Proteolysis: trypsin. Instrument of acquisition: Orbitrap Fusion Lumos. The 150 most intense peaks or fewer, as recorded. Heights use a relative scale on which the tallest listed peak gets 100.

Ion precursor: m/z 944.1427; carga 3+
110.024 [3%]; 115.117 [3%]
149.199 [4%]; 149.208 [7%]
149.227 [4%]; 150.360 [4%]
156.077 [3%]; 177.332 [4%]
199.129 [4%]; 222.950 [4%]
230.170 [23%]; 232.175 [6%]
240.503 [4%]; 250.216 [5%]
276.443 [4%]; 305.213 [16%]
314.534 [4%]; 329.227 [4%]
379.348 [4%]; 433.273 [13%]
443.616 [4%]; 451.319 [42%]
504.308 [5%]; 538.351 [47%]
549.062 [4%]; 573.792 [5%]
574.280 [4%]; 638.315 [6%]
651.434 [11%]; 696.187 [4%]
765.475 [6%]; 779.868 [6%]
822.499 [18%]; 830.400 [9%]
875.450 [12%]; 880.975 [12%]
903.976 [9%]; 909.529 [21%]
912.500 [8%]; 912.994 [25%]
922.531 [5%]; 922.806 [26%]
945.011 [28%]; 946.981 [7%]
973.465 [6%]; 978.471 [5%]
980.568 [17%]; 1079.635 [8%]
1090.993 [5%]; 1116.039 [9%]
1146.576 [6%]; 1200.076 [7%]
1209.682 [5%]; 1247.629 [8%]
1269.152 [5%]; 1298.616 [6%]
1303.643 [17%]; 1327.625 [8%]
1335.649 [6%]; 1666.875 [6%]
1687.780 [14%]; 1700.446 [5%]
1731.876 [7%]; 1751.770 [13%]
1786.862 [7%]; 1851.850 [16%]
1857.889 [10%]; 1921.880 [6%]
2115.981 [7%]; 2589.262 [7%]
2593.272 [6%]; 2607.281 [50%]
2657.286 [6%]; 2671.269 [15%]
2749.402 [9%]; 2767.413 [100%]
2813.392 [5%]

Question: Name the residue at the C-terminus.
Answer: That is lysine (K).

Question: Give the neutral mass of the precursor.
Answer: From (m/z − 1.00728) × 3 we get 2829.406 Da.

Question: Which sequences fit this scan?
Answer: [+304.2071]-QAQQDRDEM[+15.9949]AEEVASGNLSK[+304.2071] (confident)

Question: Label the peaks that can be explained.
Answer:
mz,ion
305.213,tag ion
433.273,b1
451.319,y1
504.308,b2
538.351,y2
573.792,b7²⁺
638.315,b8²⁺
651.434,y3
765.475,y4
822.499,y5
875.450,b5
909.529,y6
922.806,prec-CH4SO³⁺
978.471,y15²⁺
980.568,y7
1079.635,y8
1146.576,b7
1687.780,b12-CH4SO
1751.770,b12
1857.889,b14-CH4SO
1921.880,b14
2115.981,b17-CH4SO